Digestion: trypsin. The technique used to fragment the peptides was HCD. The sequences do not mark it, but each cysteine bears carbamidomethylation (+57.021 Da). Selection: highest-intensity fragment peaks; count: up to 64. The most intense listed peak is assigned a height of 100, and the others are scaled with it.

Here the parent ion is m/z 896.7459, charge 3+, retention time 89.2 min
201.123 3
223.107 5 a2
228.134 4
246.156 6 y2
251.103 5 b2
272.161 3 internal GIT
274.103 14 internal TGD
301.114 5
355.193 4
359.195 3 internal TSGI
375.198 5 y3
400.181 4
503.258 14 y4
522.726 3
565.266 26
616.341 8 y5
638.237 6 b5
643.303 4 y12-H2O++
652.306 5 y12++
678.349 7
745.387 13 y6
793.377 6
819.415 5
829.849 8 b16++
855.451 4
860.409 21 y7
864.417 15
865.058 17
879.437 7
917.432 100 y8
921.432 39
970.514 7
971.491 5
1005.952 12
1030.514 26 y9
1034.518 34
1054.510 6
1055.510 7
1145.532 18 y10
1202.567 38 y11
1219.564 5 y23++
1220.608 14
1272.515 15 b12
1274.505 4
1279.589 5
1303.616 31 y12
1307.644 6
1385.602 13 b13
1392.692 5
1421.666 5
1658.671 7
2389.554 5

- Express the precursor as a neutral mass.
  Subtract 1.00728 from the m/z and multiply the result by 3: 2687.216 Da.

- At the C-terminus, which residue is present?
  Arginine [R].

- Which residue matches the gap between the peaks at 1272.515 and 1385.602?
  Between the peaks lies a gap of 113.087, matching leucine or isoleucine (L/I), for which the residue mass is 113.084.

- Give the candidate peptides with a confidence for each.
  1. YSEEESKSSTSGITGDIGDELQEAR (secure, 99%)

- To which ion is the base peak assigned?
  m/z 917.432 is assigned as y8, that is, the last 8 residues (GDELQEAR), charge 1+.

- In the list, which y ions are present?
  y2, y3, y4, y5, y6, y7, y8, y9, y10, y11, y12 and y23.